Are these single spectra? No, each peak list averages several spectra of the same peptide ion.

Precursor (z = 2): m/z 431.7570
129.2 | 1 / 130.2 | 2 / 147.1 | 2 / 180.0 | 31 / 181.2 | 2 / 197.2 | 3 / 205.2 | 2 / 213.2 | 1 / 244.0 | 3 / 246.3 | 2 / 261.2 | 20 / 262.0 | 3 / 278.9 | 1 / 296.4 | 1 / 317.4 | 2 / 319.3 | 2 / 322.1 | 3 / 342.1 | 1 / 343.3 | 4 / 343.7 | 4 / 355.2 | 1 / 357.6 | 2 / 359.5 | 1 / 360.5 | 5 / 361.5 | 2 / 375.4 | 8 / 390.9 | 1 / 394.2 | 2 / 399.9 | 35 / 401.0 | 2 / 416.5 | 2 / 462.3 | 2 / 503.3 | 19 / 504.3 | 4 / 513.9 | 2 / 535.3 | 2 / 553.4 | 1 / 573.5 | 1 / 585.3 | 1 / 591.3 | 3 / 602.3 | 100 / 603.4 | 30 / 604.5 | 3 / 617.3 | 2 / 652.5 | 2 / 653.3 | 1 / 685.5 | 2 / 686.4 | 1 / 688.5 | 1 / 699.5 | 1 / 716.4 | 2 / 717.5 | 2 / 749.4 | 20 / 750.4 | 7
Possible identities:
1. IM(ox)VSGLVK [99%]
Theoretical neutral mass: 861.4994 Da
Explained intensity: 59%
Protein: Xaa-Pro aminopeptidase (pepP, P15034)
Species: Escherichia coli
Ions assigned: 147.1 = y1; 246.3 = y2; 503.3 = y5; 602.3 = y6; 749.4 = y7; 375.4 = y7^2; 261.2 = b2; 617.3 = b6; 716.4 = b7; 603.4 = y6+i; 750.4 = y7+i

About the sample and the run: Species sampled: Escherichia coli. The technique used to fragment the peptides was CID. The fragment scans are low resolution (about ±0.5 m/z).